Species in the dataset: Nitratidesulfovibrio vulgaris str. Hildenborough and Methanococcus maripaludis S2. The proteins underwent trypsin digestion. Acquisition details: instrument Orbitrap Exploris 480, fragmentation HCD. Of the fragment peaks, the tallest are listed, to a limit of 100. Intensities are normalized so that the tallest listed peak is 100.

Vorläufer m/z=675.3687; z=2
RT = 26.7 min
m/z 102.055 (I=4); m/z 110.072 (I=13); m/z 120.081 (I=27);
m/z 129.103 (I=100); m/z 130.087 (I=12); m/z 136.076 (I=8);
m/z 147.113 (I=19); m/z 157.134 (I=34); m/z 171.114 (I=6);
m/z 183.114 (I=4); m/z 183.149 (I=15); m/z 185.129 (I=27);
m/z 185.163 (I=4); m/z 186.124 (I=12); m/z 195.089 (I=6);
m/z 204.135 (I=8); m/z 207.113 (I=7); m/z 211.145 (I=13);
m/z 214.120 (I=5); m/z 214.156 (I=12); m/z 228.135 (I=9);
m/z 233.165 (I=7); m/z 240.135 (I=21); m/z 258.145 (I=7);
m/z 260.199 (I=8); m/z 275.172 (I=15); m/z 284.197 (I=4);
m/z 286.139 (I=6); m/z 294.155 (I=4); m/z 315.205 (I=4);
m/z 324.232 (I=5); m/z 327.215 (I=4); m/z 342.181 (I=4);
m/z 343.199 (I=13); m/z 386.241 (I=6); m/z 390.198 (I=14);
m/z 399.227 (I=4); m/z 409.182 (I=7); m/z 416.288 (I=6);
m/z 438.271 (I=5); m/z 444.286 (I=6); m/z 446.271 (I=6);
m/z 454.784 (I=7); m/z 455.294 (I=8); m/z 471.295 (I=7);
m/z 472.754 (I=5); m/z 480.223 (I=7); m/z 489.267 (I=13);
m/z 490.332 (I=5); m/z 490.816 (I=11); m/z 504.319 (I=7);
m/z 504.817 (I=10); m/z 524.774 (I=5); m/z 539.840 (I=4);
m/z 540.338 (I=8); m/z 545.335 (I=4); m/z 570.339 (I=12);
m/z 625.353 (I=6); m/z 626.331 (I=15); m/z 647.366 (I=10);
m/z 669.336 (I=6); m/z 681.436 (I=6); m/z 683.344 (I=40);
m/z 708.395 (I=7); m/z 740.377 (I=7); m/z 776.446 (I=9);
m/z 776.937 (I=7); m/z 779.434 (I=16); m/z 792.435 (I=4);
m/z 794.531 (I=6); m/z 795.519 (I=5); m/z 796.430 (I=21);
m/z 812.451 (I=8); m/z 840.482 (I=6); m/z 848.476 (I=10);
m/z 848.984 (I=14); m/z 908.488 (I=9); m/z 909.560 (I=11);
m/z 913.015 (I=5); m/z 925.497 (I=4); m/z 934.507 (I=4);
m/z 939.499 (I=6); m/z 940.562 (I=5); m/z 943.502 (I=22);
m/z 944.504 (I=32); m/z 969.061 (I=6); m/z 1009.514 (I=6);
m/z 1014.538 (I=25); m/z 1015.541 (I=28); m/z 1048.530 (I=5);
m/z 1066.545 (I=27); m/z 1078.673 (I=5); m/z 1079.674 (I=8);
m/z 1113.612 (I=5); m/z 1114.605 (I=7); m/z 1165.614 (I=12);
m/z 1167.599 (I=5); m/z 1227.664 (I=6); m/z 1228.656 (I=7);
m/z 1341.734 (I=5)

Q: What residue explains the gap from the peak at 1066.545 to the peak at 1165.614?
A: The separation is 99.069, consistent with valine (V) at residue mass 99.068.

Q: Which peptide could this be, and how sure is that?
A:
  AIVGTEAYEGVIK (confidence 0.99)

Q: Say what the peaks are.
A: 102.055 = E immonium, 129.103 = y1-H2O, 130.087 = y1-NH3, 136.076 = Y immonium, 147.113 = y1, 157.134 = a2, 185.129 = b2, 260.199 = y2, 284.197 = b3, 416.288 = y4, 524.774 = y10-H2O^2+, 545.335 = y5, 708.395 = y6, 779.434 = y7, 908.488 = y8, 1009.514 = y9, 1048.530 = y10-H2O, 1066.545 = y10, 1165.614 = y11